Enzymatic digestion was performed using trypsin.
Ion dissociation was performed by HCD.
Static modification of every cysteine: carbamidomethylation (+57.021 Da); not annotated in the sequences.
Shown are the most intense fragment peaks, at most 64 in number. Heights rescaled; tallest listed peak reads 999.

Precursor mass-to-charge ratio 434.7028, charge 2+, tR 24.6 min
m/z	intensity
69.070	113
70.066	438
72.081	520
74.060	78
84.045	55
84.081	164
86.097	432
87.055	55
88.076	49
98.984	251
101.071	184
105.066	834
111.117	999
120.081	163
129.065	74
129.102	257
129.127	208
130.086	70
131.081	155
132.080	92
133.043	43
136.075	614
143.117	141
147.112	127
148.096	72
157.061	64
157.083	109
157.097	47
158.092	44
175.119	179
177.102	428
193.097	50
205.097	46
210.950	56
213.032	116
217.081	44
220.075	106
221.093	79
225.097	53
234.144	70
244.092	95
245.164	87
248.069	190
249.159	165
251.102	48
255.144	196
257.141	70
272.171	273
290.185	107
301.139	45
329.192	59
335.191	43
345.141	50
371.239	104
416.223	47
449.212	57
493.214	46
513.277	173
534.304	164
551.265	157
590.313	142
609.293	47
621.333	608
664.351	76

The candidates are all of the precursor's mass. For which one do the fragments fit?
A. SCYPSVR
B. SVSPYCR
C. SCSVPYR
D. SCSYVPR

The answer is D, SCSYVPR.

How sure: 0.98
Fragment matches:
- 70.066: P immonium
- 72.081: V immonium
- 133.043: C(cam) immonium
- 136.075: Y immonium
- 158.092: y1-NH3
- 175.119: y1
- 220.075: a2
- 248.069: b2
- 255.144: y2-NH3
- 272.171: y2
- 371.239: y3
- 534.304: y4
- 621.333: y5